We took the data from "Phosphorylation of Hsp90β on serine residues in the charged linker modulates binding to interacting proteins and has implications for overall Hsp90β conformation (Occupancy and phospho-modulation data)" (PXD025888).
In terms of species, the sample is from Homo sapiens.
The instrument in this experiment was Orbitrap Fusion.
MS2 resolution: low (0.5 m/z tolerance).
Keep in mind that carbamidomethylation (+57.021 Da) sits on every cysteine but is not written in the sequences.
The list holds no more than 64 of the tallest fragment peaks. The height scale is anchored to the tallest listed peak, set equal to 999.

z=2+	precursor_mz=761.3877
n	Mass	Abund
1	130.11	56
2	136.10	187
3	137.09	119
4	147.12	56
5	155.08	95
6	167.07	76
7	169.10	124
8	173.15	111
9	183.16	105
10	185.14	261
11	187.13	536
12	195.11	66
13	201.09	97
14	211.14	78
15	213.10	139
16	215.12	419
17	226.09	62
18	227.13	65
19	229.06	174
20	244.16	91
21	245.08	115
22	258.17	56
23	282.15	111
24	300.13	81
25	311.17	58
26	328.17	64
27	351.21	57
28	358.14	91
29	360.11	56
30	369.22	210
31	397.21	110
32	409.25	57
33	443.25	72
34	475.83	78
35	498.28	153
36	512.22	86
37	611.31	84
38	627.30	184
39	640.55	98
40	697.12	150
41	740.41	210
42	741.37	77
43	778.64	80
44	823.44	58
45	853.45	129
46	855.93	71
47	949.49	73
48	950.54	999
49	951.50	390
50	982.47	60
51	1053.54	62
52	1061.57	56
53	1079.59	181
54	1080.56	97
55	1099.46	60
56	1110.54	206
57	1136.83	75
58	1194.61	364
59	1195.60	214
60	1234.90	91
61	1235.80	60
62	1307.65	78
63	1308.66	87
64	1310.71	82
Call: DVIDEPIIEEPSR[Label:13C(6)15N(4)], probability 0.99
Molecular formula: C59[13C]6H106N12[15N]4O25
Calculated monoisotopic mass: 1520.7598 Da
Neutral mass: 1520.761 Da
Peaks accounted for: 167.07 -> y1-H2O; 185.14 -> y1; 187.13 -> a2; 215.12 -> b2; 300.13 -> a3; 311.17 -> b3-NH3; 328.17 -> b3; 351.21 -> y3-H2O; 369.22 -> y3; 443.25 -> b4; 475.83 -> y8^2; 498.28 -> y4; 627.30 -> y5; 740.41 -> y6; 741.37 -> y6 isotope; 853.45 -> y7; 950.54 -> y8; 951.50 -> y8 isotope; 1061.57 -> y9-H2O; 1079.59 -> y9; 1080.56 -> y9 isotope; 1194.61 -> y10; 1195.60 -> y10 isotope; 1307.65 -> y11